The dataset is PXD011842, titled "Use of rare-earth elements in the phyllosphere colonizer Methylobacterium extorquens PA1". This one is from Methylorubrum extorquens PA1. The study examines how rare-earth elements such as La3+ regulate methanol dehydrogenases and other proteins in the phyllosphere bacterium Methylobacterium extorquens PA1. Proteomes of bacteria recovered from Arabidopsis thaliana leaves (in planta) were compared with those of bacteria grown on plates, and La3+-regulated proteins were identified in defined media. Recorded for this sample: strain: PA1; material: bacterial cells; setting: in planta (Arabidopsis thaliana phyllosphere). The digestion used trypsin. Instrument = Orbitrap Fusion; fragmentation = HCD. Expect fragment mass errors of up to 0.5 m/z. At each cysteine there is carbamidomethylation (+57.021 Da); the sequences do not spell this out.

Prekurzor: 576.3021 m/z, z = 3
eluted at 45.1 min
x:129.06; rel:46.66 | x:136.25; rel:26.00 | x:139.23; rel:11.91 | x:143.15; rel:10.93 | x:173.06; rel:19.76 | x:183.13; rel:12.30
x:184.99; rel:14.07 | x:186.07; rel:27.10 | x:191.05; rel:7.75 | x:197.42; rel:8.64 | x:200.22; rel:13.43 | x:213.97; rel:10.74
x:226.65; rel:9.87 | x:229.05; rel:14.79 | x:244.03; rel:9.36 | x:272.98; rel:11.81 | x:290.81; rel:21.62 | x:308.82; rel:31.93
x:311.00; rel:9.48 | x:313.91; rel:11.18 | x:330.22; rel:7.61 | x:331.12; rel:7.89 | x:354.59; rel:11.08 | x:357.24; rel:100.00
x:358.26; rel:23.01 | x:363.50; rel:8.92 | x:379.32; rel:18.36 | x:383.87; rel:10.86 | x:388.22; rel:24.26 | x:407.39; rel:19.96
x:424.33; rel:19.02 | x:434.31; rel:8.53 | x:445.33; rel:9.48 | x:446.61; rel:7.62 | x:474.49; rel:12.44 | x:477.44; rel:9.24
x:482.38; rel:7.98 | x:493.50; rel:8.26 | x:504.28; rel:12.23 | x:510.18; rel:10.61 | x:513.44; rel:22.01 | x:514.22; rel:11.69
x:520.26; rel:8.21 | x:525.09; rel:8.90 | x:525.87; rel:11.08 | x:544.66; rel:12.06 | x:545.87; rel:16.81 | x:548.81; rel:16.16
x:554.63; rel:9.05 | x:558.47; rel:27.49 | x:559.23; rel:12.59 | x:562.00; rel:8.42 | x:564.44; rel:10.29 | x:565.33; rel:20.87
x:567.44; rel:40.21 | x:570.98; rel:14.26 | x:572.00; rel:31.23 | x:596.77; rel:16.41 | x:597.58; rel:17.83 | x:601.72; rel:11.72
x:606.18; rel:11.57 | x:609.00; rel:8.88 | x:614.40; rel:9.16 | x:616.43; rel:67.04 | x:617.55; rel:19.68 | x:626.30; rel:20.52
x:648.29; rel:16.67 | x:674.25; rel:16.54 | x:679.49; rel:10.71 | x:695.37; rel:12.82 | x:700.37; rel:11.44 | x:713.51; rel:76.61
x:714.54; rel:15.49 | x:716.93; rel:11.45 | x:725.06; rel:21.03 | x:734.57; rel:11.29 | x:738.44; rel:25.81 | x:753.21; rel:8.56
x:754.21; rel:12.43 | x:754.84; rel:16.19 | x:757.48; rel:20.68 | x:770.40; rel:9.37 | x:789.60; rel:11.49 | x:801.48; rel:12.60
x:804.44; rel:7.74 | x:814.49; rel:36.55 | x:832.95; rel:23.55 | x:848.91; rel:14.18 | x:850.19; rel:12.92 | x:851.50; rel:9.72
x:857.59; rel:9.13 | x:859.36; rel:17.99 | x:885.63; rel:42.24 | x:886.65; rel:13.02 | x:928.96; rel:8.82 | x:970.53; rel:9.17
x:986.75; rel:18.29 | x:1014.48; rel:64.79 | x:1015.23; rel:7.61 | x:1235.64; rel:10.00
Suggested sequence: RINEIMGAEPPGSSLR
Assignment confidence: 99%
Not ruled out: none found
Modified residues: none
Chemical formula: C72H123N23O24S
Theoretical neutral mass: 1725.8832 Da
Error: +0.7 ppm
Share of listed intensity explained: 36%
Cleavages seen: 7 of 15
From protein: Heme biosynthesis protein HemY (BK022_17615, A0A1S1NY36)
Residues: 13-28
Order taken from the database: R1-E4, P11-R16
Ions assigned:
ion	m/z
y_7^2 or y_3-H2O	357.24
y_7	713.51
y_6	616.43
b_9	1014.48
a_1	129.06
b_8	885.63
b_7	814.49
y_6^2	308.82
b_4	513.44
b_6	757.48
b_5	626.30
y_6 isotope	617.55
b_6^2	379.32
y_7 isotope	714.54
b_8 isotope	886.65
b_5^2	313.91
y_4-NH3	445.33
y_10	970.53